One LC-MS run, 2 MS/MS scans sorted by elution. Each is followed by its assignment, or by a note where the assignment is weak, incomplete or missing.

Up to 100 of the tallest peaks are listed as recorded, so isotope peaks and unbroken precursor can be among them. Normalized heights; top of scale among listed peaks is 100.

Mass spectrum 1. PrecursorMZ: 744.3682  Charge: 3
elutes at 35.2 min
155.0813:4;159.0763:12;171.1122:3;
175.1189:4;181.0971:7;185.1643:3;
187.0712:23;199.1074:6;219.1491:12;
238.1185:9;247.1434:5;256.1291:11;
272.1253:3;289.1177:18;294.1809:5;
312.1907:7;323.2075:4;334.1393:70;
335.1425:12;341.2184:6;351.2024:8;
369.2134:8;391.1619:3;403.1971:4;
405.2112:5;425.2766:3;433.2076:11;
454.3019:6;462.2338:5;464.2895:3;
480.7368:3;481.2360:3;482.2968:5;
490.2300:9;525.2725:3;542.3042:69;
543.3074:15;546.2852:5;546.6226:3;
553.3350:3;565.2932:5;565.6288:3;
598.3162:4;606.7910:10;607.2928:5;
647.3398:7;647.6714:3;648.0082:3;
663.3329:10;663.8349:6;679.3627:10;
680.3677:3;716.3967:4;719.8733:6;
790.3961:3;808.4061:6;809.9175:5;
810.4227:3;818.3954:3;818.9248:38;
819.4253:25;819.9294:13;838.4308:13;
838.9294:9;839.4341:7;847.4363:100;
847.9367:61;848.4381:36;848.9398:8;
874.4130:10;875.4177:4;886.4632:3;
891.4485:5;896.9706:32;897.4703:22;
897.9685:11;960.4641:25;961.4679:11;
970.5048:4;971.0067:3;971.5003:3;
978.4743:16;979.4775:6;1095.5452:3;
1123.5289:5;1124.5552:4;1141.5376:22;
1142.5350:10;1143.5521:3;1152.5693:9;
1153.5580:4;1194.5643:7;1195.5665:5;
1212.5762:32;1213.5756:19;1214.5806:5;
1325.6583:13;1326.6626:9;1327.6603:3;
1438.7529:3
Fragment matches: none made
Proposed peptide: unknown

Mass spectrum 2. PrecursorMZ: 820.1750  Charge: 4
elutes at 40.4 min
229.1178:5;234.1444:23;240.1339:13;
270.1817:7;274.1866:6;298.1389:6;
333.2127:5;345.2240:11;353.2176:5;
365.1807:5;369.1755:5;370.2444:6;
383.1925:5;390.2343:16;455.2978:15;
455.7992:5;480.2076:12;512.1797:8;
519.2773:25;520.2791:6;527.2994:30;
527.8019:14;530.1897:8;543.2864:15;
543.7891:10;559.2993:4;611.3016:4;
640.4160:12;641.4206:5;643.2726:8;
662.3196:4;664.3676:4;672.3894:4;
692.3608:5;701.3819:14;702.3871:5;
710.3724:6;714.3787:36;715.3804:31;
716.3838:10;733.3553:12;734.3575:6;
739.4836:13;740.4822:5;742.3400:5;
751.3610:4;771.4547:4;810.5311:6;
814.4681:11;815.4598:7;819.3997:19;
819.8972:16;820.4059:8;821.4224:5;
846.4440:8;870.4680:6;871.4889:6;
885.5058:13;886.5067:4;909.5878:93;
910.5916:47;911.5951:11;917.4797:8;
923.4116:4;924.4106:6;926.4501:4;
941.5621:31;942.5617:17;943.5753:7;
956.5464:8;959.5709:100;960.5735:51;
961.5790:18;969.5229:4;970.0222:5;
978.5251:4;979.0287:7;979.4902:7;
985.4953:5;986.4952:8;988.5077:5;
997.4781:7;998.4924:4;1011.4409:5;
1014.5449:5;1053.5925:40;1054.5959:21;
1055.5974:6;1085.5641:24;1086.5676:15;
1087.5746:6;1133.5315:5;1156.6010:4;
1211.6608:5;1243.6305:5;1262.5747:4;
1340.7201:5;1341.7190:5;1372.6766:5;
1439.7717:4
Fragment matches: none made
Proposed peptide: no peptide assigned

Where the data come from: The sample: method: data-dependent acquisition. The proteins had been digested by trypsin. Fragmentation mode: HCD.